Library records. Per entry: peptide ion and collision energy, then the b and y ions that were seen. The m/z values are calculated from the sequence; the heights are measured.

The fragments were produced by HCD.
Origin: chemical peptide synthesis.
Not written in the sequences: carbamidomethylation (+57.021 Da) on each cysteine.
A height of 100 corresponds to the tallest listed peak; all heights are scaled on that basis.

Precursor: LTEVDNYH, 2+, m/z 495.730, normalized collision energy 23
(877.37,41.0) y7
(776.32,100.0) y6
(647.28,42.0) y5
(558.28,1.0) b5
(548.21,26.0) y4
(443.25,4.0) b4
(439.19,15.0) y7++
(433.18,6.0) y3
(388.66,3.0) y6++
(344.18,8.0) b3
(319.14,4.0) y2
(215.14,45.0) b2
(156.08,7.0) y1

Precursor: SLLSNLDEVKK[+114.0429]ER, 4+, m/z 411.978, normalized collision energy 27
(1017.53,5.0) y7
(773.46,7.0) y5
(674.39,22.0) y4
(666.35,56.0) y10++
(622.83,30.0) y9++
(565.81,28.0) y8++
(546.30,22.0) y3
(515.28,7.0) b5
(509.27,100.0) y7++
(482.26,2.0) y11+++
(451.76,23.0) y6++
(401.24,4.0) b4
(387.24,25.0) y5++
(337.70,11.0) y4++
(314.21,12.0) b3
(304.16,7.0) y2
(201.12,46.0) b2
(175.12,4.0) y1

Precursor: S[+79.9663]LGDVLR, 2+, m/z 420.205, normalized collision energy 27
(672.40,14.0) y6
(559.32,100.0) y5
(502.30,43.0) y4
(387.27,23.0) y3
(288.20,14.0) y2
(281.09,2.0) b2
(175.12,9.0) y1

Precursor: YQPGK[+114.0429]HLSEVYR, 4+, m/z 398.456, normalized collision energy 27
(903.47,11.0) y7
(766.41,18.0) y6
(653.33,77.0) y5
(650.34,2.0) y10++
(601.82,16.0) y9++
(573.31,12.0) y8++
(566.29,31.0) y4
(513.26,1.0) b8++
(452.24,27.0) y7++
(437.25,31.0) y3
(433.90,100.0) y10+++
(383.71,2.0) y6++
(382.54,1.0) y8+++
(338.18,70.0) y2
(327.17,2.0) y5++
(292.13,50.0) b2
(219.13,2.0) y3++
(175.12,17.0) y1

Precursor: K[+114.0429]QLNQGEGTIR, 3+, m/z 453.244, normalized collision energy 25
(783.41,8.0) b6
(760.39,9.0) y7
(726.39,7.0) b5
(632.34,67.0) y6
(598.33,23.0) b4
(575.31,40.0) y5
(558.29,3.0) y10++
(484.29,15.0) b3
(446.27,100.0) y4
(392.21,7.0) b6++
(389.25,10.0) y3
(380.70,3.0) y7++
(371.20,16.0) b2
(363.70,7.0) b5++
(316.67,2.0) y6++
(299.67,11.0) b4++
(288.20,10.0) y2
(175.12,7.0) y1

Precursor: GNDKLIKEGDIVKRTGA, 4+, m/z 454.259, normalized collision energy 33
(1173.66,2.0) y11
(1070.55,1.0) b10
(1045.56,9.0) y10
(916.52,9.0) y9
(859.50,3.0) y8
(821.98,2.0) y15++
(769.46,1.0) b7
(764.46,2.0) y14++
(744.47,8.0) y7
(700.42,22.0) y13++
(643.88,26.0) y12++
(641.36,13.0) b6
(631.39,38.0) y6
(592.32,4.0) b11++
(587.33,76.0) y11++
(586.34,5.0) y16+++
(575.66,3.0) b16+++
(548.32,69.0) y15+++
(535.78,24.0) b10++
(532.32,100.0) y5
(528.28,38.0) b5
(523.29,68.0) y10++
(509.98,36.0) y14+++
(478.26,1.0) b9++
(467.28,9.0) y13+++
(458.76,32.0) y9++
(449.75,6.0) b8++
(430.25,7.0) y8++
(429.59,5.0) y12+++
(415.19,11.0) b4
(404.23,27.0) y4
(391.89,12.0) y11+++
(372.74,44.0) y7++
(316.20,20.0) y6++
(287.10,6.0) b3
(266.66,8.0) y5++
(248.12,3.0) y3
(172.07,15.0) b2
(147.08,2.0) y2

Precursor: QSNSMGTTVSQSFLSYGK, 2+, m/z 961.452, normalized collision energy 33
(1505.73,6.0) y14
(1374.69,54.0) y13
(1317.67,12.0) y12
(1216.62,35.0) y11
(1115.57,30.0) y10
(1016.50,100.0) y9
(929.47,20.0) y8
(801.41,46.0) y7
(714.38,19.0) y6
(567.31,41.0) y5
(454.23,95.0) y4
(417.17,18.0) b4
(367.20,53.0) y3
(330.14,14.0) b3
(216.10,35.0) b2
(204.13,49.0) y2
(147.11,56.0) y1

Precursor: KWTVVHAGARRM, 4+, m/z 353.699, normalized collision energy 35
(798.42,2.0) y7
(661.36,4.0) y6
(614.37,1.0) b5
(590.32,3.0) y5
(549.30,54.0) y10++
(515.30,5.0) b4
(498.78,38.0) y9++
(449.25,68.0) y8++
(440.25,1.0) b8++
(416.23,6.0) b3
(399.71,100.0) y7++
(366.54,2.0) y10+++
(332.86,2.0) y9+++
(331.18,70.0) y6++
(315.18,5.0) b2
(306.16,5.0) y2
(299.83,5.0) y8+++
(295.66,10.0) y5++
(266.81,37.0) y7+++
(251.15,1.0) b6+++

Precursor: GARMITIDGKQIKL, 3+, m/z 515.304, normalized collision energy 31
(1043.57,10.3) b10
(915.47,6.9) b9
(914.57,6.9) y8
(858.45,48.3) b8
(801.48,62.1) y7
(743.42,24.1) b7
(706.91,20.7) b13++
(686.46,24.1) y6
(642.86,31.0) b12++
(630.34,100.0) b6
(586.32,48.3) b11++
(529.29,34.5) b5
(501.34,3.4) y4
(457.79,6.9) y8++
(416.21,13.8) b4
(401.25,10.3) y7++
(373.28,6.9) y3
(343.73,48.3) y6++
(315.67,24.1) b6++
(285.17,6.9) b3
(260.20,27.6) y2
(187.14,10.3) y3++
(132.10,72.4) y1
(129.07,6.9) b2

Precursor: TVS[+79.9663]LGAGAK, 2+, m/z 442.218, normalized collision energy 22
(782.38,2.0) y8
(683.31,100.0) y7
(516.31,11.0) y6
(403.23,19.0) y5
(391.69,8.0) y8++
(368.12,5.0) b3
(346.21,2.0) y4
(275.17,4.0) y3
(201.12,42.0) b2
(147.11,3.0) y1

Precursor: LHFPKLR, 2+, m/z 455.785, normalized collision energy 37
(797.48,4.0) y6
(660.42,84.0) y5
(513.35,100.0) y4
(416.30,4.0) y3
(399.24,9.0) y6++
(398.22,15.0) b3
(288.20,5.0) y2
(257.18,2.0) y4++
(251.15,84.0) b2
(175.12,47.0) y1